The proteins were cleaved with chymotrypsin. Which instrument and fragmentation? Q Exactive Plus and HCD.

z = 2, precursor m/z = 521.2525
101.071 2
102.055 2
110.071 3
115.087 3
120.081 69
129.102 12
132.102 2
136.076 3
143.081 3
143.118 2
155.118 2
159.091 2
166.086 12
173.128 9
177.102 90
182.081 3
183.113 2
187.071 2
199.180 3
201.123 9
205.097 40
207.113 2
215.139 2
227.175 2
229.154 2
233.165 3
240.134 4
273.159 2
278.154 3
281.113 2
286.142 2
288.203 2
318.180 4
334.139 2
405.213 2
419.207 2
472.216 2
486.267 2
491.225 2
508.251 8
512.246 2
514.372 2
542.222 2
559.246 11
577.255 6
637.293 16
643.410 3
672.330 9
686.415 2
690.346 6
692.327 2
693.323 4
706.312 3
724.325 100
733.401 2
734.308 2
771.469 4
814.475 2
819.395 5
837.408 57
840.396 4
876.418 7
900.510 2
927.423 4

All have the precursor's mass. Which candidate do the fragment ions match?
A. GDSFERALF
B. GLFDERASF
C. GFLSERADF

(C)
Matched ions (b and y): 3 for A, 4 for B and 11 for C.

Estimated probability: 99%
Peak annotations: 166.086 y1; 281.113 y2; 508.251 y4; 637.293 y5; 724.325 y6; 837.408 y7; 419.207 y7 2+; 205.097 b2; 318.180 b3; 405.213 b4; 876.418 b8; 334.139 y3-H2O; 491.225 y4-NH3; 706.312 y6-H2O; 819.395 y7-H2O; 177.102 a2; 512.246 p-H2O 2+; 173.128 internal-LS-CO; 183.113 internal-LS-H2O; 187.071 internal-AD; 201.123 internal-LS; 472.216 internal-ERAD; 486.267 internal-LSER; 102.055 E immonium; 120.081 F immonium